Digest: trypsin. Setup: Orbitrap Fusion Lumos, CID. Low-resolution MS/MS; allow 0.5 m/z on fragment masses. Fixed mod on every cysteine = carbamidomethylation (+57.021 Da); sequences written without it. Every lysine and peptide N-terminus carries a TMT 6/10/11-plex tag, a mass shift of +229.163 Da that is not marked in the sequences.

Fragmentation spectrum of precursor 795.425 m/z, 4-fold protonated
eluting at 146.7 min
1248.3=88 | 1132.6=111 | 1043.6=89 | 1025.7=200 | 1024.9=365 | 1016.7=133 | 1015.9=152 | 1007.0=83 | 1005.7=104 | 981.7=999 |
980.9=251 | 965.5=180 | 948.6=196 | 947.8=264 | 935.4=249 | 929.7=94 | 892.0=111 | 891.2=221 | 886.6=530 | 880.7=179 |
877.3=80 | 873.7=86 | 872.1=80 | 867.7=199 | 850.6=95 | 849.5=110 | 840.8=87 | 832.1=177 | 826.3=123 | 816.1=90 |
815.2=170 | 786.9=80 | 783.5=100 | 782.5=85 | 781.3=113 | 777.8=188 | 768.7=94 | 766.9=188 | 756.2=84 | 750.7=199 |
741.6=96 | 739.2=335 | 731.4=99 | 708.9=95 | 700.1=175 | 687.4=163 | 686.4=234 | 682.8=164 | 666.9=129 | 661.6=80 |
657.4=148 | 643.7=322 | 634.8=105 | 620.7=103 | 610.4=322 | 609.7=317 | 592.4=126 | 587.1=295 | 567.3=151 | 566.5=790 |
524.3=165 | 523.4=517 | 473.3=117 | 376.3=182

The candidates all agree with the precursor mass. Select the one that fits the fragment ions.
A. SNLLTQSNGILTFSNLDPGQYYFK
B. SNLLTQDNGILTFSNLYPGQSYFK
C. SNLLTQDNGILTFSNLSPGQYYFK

C = SNLLTQDNGILTFSNLSPGQYYFK.

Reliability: 99%
Peak identities: 376.3 [y1]; 523.4 [y2]; 686.4 [y3]; 849.5 [y4]; 566.5 [y7^2]; 840.8 [y12^2]; 891.2 [y13^2]; 947.8 [y14^2]; 657.4 [b4]; 886.6 [b6]; 750.7 [b12^2]; 867.7 [b14^2]; 1024.9 [b17^2]; 815.2 [b13-18^2]; 524.3 [y2+i]